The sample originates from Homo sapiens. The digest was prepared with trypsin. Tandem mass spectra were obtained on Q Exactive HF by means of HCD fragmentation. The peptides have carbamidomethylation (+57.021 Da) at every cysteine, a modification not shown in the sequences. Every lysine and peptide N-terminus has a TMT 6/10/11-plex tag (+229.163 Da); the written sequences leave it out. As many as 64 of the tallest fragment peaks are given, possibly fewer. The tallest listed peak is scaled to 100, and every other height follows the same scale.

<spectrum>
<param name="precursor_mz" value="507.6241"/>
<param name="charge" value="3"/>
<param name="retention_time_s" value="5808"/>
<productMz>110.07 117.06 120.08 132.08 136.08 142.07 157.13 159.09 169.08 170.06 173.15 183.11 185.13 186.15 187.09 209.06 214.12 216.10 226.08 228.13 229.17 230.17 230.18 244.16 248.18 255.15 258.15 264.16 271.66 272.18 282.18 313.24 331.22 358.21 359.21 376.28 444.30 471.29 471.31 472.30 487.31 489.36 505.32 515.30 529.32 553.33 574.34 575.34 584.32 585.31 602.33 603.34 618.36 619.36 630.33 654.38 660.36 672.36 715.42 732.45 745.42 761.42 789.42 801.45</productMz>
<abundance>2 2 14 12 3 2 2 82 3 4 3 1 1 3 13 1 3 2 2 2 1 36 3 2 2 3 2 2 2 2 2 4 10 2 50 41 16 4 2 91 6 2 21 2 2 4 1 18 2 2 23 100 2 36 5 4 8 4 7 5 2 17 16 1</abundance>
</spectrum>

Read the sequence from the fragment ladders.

The neutral mass calculated from the precursor m/z 507.6241 and charge 3+ is 1519.850 Da.

y series, read from the C-terminus, starting from water plus a proton (19.018):
y1 376.28: +357.26 = K(+229.16)
y2 505.32: +129.04 = E
y3 619.36: +114.04 = N
y4 732.45: +113.09 = L/I
Subtract the last y ion from the whole peptide (MH+): 788.41 = a stretch that the mass alone does not identify

Here is the b series, read from the N-terminus and starting from a proton (1.007):
b1 359.21: +358.20 = E with the terminal +229.16
b2 472.30: +113.09 = L/I
b3 603.34: +131.04 = M
b4 789.42: +186.08 = W

The matching sequence is ELMWLNEK, which has a calculated mass of 1519.847 Da. These steps cannot tell L from I.

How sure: 99%
Ion assignments: y_1 at 376.28; y_2 at 505.32; y_3 at 619.36; y_4 at 732.45; b_1 at 359.21; b_2 at 472.30; b_3 at 603.34; b_4 at 789.42; y_2-H2O at 487.31; y_2-H2O²⁺ at 244.16; y_3-NH3 at 602.33; y_4-NH3 at 715.42; y_4-NH3²⁺ at 358.21; a_1 at 331.22; a_2 at 444.30; a_3 at 575.34; a_4 at 761.42; int(LN) at 228.13; immonium W at 159.09; tag ion at 230.17